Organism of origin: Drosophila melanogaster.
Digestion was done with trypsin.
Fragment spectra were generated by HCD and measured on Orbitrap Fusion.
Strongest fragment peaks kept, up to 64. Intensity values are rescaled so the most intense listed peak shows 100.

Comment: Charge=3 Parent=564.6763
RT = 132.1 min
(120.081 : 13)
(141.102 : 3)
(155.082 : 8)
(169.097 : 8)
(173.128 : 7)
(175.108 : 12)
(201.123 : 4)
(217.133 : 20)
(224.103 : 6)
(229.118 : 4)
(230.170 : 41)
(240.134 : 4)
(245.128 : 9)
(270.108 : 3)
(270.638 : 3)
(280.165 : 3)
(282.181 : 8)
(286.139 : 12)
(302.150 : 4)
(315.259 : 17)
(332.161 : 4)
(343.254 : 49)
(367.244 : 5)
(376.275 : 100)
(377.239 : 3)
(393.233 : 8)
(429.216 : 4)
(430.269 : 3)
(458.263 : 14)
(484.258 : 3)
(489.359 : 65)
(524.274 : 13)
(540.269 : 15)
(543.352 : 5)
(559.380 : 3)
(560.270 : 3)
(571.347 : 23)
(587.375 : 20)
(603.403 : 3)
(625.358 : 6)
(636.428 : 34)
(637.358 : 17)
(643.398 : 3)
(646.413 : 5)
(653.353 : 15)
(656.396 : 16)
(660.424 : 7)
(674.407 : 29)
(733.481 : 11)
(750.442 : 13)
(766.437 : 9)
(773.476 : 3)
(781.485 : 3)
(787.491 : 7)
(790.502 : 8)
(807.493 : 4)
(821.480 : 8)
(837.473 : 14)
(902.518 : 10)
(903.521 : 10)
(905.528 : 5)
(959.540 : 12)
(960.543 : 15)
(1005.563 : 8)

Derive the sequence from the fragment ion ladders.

The precursor sits at m/z 564.6763 with charge 3+, so the neutral mass is 1691.007 Da.

Here is the y series, read from the C-terminus and starting from water plus a proton (19.018):
y1 376.275: +357.257 = K(+229.16)
y2 489.359: +113.084 = L/I
y3 636.428: +147.069 = F
y4 733.481: +97.053 = P
y5 790.502: +57.021 = G
y6 905.528: +115.026 = D
Taking the last y ion from MH+ leaves 786.49 = a gap, not read here

b ladder, read from the N-terminal end, beginning with a proton (1.007):
b1 343.254: +342.247 = L/I with the terminal +229.16
b3 587.375: +244.121 = a gap, perhaps F + P, or L/I + M
b4 674.407: +87.032 = S
b5 787.491: +113.084 = L/I
b6 902.518: +115.027 = D
b7 959.540: +57.022 = G

The steps fix (tmt)-L[gap 244.121]SLDGPFLK(tmt), where a mass stands for residues that they leave open. Leu and Ile weigh the same, so both are written L.

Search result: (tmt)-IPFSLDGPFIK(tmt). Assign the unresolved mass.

244.121: PF, 244.121 by calculation
The whole peptide comes to 1691.006 Da, against 1691.007 measured.

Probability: 99%
Identified fragments:
376.275 y1+
489.359 y2+
343.254 b1+
230.170 whole tag
636.428 y3+
674.407 b4+
217.133 internal PF-CO
587.375 b3+
315.259 a1+
656.396 b4-H2O+
120.081 F immonium
286.139 internal LDG
959.540 b7+
733.481 y4+
903.521 b6+ 13C
902.518 b6+
245.128 internal PF
790.502 y5+
155.082 internal GP
173.128 internal SL-CO
787.491 b5+
905.528 y6+
367.244 y4++
646.413 a4+
201.123 internal SL
302.150 internal GPF
229.118 internal LD
332.161 internal PFS
560.270 internal PFSLD
559.380 a3+
270.108 internal DGP
773.476 y5-NH3+